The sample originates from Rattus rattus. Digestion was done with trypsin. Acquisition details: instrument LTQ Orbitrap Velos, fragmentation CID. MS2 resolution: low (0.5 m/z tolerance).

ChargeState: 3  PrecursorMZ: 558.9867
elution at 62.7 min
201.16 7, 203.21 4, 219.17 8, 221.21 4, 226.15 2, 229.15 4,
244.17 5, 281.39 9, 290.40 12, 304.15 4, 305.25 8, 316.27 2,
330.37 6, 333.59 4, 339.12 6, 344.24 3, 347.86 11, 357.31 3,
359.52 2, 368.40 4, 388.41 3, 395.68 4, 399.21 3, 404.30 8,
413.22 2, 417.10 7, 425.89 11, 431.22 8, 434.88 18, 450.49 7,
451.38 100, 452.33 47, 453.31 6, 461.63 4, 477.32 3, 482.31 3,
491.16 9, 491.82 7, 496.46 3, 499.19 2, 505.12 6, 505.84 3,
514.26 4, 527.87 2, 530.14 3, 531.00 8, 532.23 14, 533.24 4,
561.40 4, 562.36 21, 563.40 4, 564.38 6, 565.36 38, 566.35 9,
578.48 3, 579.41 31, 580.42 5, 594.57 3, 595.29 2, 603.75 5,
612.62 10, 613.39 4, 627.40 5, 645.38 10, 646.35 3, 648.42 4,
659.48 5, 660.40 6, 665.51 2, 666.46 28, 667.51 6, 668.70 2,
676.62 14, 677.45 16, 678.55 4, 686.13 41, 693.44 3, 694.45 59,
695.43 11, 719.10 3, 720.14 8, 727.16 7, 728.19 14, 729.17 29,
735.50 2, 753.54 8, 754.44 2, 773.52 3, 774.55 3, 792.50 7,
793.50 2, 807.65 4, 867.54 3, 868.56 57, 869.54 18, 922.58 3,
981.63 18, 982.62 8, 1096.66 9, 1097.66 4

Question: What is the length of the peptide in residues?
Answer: Number of residues: 9.

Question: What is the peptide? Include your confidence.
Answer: [iTRAQ8plex]-FLTSDLDQK[iTRAQ8plex]
Match confidence: 99%
Could also be: n/a

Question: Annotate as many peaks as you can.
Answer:
m/z 290.40: y2²⁺
m/z 347.86: y3²⁺
m/z 404.30: y4²⁺
m/z 425.89: b5-H2O²⁺
m/z 434.88: b5²⁺
m/z 451.38: y1
m/z 491.16: b6²⁺
m/z 561.40: y2-H2O
m/z 562.36: y2-NH3
m/z 563.40: y2-NH3+i
m/z 565.36: b2
m/z 566.35: b2+i
m/z 579.41: y2
m/z 580.42: y2+i
m/z 612.62: y8²⁺
m/z 648.42: b3-H2O
m/z 666.46: b3
m/z 667.51: b3+i
m/z 677.45: y3-NH3
m/z 678.55: y3-NH3+i
m/z 694.45: y3
m/z 695.43: y3+i
m/z 735.50: b4-H2O
m/z 753.54: b4
m/z 754.44: b4+i
m/z 868.56: b5
m/z 869.54: b5+i
m/z 922.58: y5
m/z 981.63: b6
m/z 982.62: b6+i
m/z 1096.66: b7
m/z 1097.66: b7+i

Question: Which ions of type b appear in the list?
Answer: b2, b3, b4, b5, b6 and b7.

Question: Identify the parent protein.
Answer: UTP20 small subunit processome component (Utp20, F1LXT3, Rattus norvegicus), residues 2527 to 2535.

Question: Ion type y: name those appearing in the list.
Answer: y1, y2, y3, y4, y5 and y8.